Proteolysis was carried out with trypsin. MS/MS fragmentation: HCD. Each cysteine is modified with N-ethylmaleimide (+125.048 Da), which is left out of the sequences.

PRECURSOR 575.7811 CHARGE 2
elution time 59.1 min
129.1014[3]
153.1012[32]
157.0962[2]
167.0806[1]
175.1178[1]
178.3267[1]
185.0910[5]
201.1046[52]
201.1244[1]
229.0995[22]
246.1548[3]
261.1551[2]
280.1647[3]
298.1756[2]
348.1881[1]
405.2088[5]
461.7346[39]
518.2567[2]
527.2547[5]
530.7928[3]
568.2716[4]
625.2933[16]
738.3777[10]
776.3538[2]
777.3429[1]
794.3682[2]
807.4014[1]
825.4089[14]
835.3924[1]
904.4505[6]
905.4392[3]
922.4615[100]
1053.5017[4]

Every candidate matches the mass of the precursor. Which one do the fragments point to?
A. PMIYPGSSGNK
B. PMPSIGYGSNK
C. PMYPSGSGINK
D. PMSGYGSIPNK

Answer B: PMPSIGYGSNK. Matched b and y ions per candidate: 7 for A, 12 for B, 6 for C and 6 for D.

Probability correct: 99%
Peaks accounted for: y1-H2O (129.1014) | int. PS-CO (157.0962) | int. PS-H2O (167.0806) | int. PS (185.0910) | a2 (201.1046) | int. SI (201.1244) | b2 (229.0995) | y2 (261.1551) | int. PSI-H2O (280.1647) | int. PSI (298.1756) | y3 (348.1881) | y4 (405.2088) | y9²⁺ (461.7346) | int. PSIGY (518.2567) | y10²⁺ (527.2547) | y5 (568.2716) | y6 (625.2933) | y7 (738.3777) | y8-H2O (807.4014) | y8 (825.4089) | y9-H2O (904.4505) | y9-NH3 (905.4392) | y9 (922.4615) | y10 (1053.5017)